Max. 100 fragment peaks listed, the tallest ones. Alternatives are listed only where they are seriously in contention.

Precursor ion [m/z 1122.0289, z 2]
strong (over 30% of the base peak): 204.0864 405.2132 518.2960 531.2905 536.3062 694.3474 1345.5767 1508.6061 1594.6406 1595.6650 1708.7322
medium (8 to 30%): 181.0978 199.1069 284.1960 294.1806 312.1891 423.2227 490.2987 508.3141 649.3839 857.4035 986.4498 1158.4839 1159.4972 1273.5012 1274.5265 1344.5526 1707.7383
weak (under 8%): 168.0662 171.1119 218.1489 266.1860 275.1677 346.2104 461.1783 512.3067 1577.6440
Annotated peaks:
m/z 518.2960: b5-H2O
m/z 405.2132: b4-H2O
m/z 536.3062: b5
m/z 531.2905: y5
m/z 694.3474: y6
m/z 1594.6406: y14
m/z 1344.5526: y12
m/z 181.0978: int PT-H2O
m/z 1159.4972: y10 iso1
m/z 1158.4839: y10
m/z 294.1806: a3
m/z 1273.5012: y11
m/z 199.1069: int PT
m/z 423.2227: b4
m/z 986.4498: y8
m/z 857.4035: y7
m/z 1707.7383: y15
m/z 312.1891: int IPT
m/z 649.3839: b6
m/z 1577.6440: y14-NH3
m/z 346.2104: y3
m/z 218.1489: y2
m/z 171.1119: int PT-CO
m/z 512.3067: int PTILS
Possible peptides:
- [-17.0265]-QIPTILSYADGDEYYGQQAK (confidence 99%)
Formula: C101H147N23O35
Precursor error: +0.1 ppm
Matched intensity: 66%
Bonds covered: 12 of 19
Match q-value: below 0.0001
From protein: Ribosome-associated complex subunit SSZ1 (SMACR_01370, A0A8S8ZW18)
Precursor neutral mass: 2242.043 Da
Order not shown by the fragments: Q1-T4, S7-Y8, G11-D12, G16-Q17, A19-K20

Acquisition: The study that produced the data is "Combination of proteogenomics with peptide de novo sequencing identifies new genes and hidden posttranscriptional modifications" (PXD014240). The sample comes from Sordaria macrospora. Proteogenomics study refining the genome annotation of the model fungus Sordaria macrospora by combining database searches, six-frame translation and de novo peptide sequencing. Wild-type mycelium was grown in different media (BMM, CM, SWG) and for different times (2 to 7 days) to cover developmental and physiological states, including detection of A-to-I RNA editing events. Sample details: strain: R19027 (wild type); genotype: wild type; genome: PRJNA391581; material: mycelium; time: 7 days; medium: BMM liquid medium; method: trypsin digestion, pH 8. Protease: trypsin.